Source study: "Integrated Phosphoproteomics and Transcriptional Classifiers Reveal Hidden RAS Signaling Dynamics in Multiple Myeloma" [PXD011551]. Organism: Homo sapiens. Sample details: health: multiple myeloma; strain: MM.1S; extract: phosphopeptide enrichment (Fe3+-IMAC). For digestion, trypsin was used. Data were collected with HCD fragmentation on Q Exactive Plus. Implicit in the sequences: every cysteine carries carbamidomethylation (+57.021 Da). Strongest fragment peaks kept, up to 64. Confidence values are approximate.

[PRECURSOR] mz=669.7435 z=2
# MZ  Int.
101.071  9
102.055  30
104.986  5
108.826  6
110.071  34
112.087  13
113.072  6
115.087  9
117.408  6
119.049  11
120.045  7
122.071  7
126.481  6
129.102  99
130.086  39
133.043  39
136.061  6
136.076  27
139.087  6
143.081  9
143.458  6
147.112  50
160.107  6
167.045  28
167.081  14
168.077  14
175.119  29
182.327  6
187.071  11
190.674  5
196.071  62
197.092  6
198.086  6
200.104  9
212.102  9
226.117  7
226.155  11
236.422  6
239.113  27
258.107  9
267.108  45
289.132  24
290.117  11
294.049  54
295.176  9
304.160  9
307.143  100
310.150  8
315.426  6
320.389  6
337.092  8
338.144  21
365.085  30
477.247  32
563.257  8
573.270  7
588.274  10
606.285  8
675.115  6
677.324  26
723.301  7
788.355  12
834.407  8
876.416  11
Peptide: S(ph)GS(ph)AAQAEGLCK
Certainty: very high, 99%
Modifications: phosphorylation on S1 and phosphorylation on S3
Matched intensity: 51%
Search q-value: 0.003
Protein's organism: Homo sapiens
Fragment matches: 101.071 [imm(Q)]; 102.055 [imm(E)]; 129.102 [y1-H2O]; 130.086 [y1-NH3]; 133.043 [imm(C(cam))]; 147.112 [y1]; 258.107 [internal-AEG]; 289.132 [y2-H2O]; 290.117 [y2-NH3]; 294.049 [b3-H3PO4]; 307.143 [y2]; 365.085 [b4-H3PO4]; 477.247 [y4]; 588.274 [y5-H2O]; 606.285 [y5]; 677.324 [y6]; 788.355 [y7-NH3]; 876.416 [y8]